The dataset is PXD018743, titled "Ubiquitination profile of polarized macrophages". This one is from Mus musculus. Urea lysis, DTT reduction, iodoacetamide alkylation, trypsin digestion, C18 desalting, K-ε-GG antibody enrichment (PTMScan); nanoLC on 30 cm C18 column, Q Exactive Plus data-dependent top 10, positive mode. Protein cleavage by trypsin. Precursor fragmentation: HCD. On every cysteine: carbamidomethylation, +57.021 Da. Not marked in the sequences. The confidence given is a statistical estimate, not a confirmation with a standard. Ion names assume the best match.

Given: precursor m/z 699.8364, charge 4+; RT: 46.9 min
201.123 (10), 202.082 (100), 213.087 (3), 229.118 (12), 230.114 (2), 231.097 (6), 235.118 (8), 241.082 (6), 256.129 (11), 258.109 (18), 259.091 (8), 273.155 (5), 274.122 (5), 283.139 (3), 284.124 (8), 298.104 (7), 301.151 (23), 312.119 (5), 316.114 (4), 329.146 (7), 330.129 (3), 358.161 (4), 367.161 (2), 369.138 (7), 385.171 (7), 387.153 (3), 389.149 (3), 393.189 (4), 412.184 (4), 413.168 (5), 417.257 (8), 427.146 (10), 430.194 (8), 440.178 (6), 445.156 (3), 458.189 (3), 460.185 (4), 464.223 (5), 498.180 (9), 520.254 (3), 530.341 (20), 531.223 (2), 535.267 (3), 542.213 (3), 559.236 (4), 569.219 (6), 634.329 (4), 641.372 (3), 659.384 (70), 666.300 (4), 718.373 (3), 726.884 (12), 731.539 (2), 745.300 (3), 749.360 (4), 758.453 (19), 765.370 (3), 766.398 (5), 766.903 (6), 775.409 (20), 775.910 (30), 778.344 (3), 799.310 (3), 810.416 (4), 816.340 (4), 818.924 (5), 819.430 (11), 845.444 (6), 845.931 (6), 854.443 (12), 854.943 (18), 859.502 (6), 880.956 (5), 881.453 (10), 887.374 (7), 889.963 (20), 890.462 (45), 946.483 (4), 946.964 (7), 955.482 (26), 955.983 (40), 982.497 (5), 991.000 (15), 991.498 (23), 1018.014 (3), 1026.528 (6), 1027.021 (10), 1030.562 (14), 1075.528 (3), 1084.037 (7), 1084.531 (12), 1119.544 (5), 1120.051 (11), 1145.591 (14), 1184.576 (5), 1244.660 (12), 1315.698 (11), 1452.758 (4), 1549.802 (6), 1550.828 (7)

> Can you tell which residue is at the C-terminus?
R, arginine.

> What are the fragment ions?
417.257,y2 +K[GG]R
530.341,y3 +L
659.384,y4 +E
758.453,y5 +V
859.502,y6 +T
1030.562,y8 +GN
1145.591,y9 +D
1244.660,y10 +V
1315.698,y11 +A
1452.758,y12 +H
726.884,y12++
1549.802,y13 +P
775.409,y13++
818.924,y14++ +S
854.443,y15++ +A
889.963,y16++ +A
955.482,y17++ +M
991.000,y18++ +A
1026.528,y19++ +A
1084.037,y20++ +D
1119.544,y21++ +A
202.082,b2 +SN
301.151,b3 +V
430.194,b4 +E
559.236,b5 +E
745.300,b7 +AD
816.340,b8 +A
887.374,b9 +A
641.372,y4-H2O
718.373,y12-NH3++
766.398,y13-H2O++
810.416,y14-NH3++
845.444,y15-H2O++
845.931,y15-NH3++
880.956,y16-H2O++
881.453,y16-NH3++
946.483,y17-H2O++
946.964,y17-NH3++
1018.014,y19-NH3++
1075.528,y20-NH3++
283.139,b3-H2O
284.124,b3-NH3
412.184,b4-H2O
413.168,b4-NH3
542.213,b5-NH3
799.310,b8-NH3
273.155,a3
201.123,internal TV
229.118,internal VE
230.114,internal AAS
231.097,internal EE-CO
235.118,internal PH
241.082,internal EE-H2O
256.129,internal ASP
258.109,internal ADA
259.091,internal EE
274.122,internal AAM
298.104,internal EAD-H2O
312.119,internal EEA-H2O
316.114,internal EAD
329.146,internal ADAA
330.129,internal EEA
358.161,internal VEE
387.153,internal EADA
389.149,internal DAAM
393.189,internal ASPH
445.156,internal EEAD
520.254,internal PHAVD
766.903,y13-H2O++ isotope
775.910,y13++ isotope
854.943,y15++ isotope
955.983,y17++ isotope
991.498,y18++ isotope
1084.531,y20++ isotope
1120.051,y21++ isotope

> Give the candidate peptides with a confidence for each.
SNVEEADAAMAASPHAVDGNTVELK[GG]R [firm, 99%]